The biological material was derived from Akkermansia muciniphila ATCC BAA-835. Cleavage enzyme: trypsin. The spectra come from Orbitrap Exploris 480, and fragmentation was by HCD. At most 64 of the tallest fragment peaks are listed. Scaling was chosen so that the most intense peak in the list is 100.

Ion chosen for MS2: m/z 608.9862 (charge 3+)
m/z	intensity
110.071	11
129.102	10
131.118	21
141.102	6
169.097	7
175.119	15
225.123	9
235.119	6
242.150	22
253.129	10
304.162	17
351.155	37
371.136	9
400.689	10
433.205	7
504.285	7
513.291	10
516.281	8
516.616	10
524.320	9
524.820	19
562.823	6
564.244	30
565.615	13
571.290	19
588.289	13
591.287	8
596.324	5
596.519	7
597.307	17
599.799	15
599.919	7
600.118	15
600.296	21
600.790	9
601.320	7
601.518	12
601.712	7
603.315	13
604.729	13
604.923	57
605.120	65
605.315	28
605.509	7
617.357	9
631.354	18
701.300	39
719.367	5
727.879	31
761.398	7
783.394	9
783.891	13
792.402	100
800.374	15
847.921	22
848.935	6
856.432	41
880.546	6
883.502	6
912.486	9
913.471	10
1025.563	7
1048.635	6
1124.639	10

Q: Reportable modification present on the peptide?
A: No reportable modification.

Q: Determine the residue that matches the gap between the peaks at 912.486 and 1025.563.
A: Here the gap is 113.077, a match for leucine or isoleucine (L/I) with its residue mass of 113.084.

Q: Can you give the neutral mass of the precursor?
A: Neutral mass = 3 × (m/z − 1.00728) = 1823.937 Da.

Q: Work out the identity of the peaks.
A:
- 175.119: y1
- 304.162: y2
- 433.205: y3
- 564.244: y4
- 701.300: y5
- 351.155: y5(2+)
- 800.374: y6
- 400.689: y6(2+)
- 727.879: y12(2+)
- 792.402: y13(2+)
- 856.432: y14(2+)
- 571.290: y14(3+)
- 242.150: b2
- 912.486: b8
- 1025.563: b9
- 513.291: b9(2+)
- 1124.639: b10
- 562.823: b10(2+)
- 631.354: b11(2+)
- 761.398: b13(2+)
- 719.367: y12-NH3(2+)
- 783.394: y13-H2O(2+)
- 783.891: y13-NH3(2+)
- 847.921: y14-NH3(2+)
- 225.123: b2-NH3
- 504.285: b9-H2O(2+)
- 603.315: parent-NH3(3+)
- 110.071: immonium H

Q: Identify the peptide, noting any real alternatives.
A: LQEGERAKLVHMEER
Estimated probability: 99%
Other contenders: none in contention